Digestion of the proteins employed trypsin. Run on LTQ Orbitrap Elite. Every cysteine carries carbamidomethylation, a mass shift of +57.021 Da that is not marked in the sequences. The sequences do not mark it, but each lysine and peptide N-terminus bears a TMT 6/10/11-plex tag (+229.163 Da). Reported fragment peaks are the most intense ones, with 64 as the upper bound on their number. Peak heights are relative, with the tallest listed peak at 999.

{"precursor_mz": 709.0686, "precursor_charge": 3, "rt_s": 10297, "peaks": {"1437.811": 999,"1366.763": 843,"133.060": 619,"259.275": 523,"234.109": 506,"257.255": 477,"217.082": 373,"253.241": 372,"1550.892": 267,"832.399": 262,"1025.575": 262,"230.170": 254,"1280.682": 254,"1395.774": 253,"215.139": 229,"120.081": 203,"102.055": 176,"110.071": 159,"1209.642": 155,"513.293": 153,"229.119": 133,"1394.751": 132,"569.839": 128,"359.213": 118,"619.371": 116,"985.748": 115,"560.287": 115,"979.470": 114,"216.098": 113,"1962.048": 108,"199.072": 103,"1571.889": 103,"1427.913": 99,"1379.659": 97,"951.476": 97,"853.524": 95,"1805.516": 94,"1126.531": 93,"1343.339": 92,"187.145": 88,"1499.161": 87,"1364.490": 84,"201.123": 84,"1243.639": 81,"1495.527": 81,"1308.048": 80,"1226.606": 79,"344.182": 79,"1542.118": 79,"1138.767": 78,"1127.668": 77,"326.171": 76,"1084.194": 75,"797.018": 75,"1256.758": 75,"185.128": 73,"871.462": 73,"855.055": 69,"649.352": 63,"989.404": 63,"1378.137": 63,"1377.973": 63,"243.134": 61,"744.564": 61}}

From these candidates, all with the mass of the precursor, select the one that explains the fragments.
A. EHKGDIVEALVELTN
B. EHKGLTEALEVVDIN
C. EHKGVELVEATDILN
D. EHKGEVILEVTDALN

Pick A, EHKGDIVEALVELTN.

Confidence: 99%
Interpreted peaks: imm(E) = 102.055 | imm(H) = 110.071 | y1 = 133.060 | int AL = 185.128 | int LT-CO = 187.145 | int DI-CO = 201.123 | int LT = 215.139 | y2-H2O = 216.098 | y2-NH3 = 217.082 | int DI = 229.119 | tag ion = 230.170 | y2 = 234.109 | int EL = 243.134 | int ELT-H2O = 326.171 | int ELT = 344.182 | b1 = 359.213 | b5^2+ = 513.293 | b6^2+ = 569.839 | b7^2+ = 619.371 | b3 = 853.524 | b5 = 1025.575 | b8 = 1366.763 | b9 = 1437.811 | b10 = 1550.892